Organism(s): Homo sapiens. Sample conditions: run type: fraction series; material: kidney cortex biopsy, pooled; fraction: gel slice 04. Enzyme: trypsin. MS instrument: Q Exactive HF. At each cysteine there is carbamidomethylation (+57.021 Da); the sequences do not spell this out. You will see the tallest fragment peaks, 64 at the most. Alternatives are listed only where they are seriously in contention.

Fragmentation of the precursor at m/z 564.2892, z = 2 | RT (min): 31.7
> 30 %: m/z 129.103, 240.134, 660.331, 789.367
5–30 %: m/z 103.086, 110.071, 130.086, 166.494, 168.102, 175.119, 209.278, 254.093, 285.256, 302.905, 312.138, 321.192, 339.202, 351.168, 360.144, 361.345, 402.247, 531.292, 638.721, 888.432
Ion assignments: 175.12 y1 +R, 402.25 y3 +LN, 531.29 y4 +E, 660.33 y5 +E, 789.37 y6 +E, 888.43 y7 +V, 240.13 b2 +(pyro)-QK, 339.20 b3 +V, 321.19 b3-H2O
Candidates, best first:
1) (pyro)-QKVEEELNR	99%
PTMs: cyclisation to pyroglutamate on the N-terminus | Chemical formula: C47H78N14O18 | Bond coverage: 6 of 8 | From protein: Desmoplakin (DSP, P15924) | Position in protein: 1571-1579 | Organism: Homo sapiens | Measured neutral mass: 1126.564 Da | Order taken from the database: Q1-K2, L7-N8